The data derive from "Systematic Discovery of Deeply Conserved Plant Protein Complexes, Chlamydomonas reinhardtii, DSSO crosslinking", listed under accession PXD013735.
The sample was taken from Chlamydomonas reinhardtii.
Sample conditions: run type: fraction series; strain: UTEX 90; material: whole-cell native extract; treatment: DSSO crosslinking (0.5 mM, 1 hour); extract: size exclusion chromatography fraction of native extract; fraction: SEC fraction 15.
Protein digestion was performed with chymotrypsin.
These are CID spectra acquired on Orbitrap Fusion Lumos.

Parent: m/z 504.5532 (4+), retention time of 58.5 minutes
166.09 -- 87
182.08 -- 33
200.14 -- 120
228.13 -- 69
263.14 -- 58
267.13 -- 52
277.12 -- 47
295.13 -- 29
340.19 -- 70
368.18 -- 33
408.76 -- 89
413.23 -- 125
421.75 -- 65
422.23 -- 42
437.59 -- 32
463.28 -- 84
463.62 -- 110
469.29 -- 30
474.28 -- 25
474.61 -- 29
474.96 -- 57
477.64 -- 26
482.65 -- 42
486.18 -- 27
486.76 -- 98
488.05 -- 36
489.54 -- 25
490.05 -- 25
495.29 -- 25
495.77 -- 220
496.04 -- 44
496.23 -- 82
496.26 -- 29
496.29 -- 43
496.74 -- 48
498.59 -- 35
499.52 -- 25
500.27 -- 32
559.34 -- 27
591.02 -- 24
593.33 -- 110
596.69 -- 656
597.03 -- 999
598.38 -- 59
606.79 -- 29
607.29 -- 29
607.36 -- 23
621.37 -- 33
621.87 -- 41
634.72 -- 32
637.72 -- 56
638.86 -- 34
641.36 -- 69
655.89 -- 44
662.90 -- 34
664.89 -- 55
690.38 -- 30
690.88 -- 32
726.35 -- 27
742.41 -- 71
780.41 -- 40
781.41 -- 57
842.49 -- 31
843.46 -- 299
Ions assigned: 166.09: y1 +F, 295.13: y2 +E, 593.33: y5 +GLK, 477.64: y13 3+, 596.69: y16 3+ +LED, 228.13: b2 +NI, 474.96: b13 3+, 277.12: y2-H2O, 200.14: a2, 597.03: y16 3+ isotope
Best hit: NILEDGKKKVVVVGLKEF
Confidence: probable, 90%
PTMs: none; Elemental formula: C93H159N23O26; Precursor error: +0.5 ppm; Share of listed intensity explained: 43%; Cleavages seen: 5 of 17; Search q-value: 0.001; Protein's organism: Chlamydomonas reinhardtii; Observed mass: 2014.184 Da; Residues the ladder does not order: N1-I2, L3-D5, G6-V13, G14-K16